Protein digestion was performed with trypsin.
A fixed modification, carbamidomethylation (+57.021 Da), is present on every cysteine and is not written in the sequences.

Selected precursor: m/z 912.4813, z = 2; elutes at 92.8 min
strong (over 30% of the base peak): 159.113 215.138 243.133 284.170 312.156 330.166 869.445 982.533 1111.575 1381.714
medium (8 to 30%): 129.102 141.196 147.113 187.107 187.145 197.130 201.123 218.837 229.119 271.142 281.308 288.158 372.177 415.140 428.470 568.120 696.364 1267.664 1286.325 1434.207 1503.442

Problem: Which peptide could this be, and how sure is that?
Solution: DLTINGVEIGTVNDVHK (confidence 0.99)

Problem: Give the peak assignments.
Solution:
ion	m/z
y1-18	129.10
y1	147.11
internal LT-28	187.15
internal LT-18	197.13
a2	201.12
internal LT	215.14
b2	229.12
internal EI	243.13
internal NGV	271.14
y2	284.17
b3-18	312.16
b3	330.17
y8	869.45
y9	982.53
y10	1111.58
y12	1267.66
y13	1381.71

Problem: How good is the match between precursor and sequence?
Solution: The error is +3.0 ppm, given a calculated m/z of 912.4785.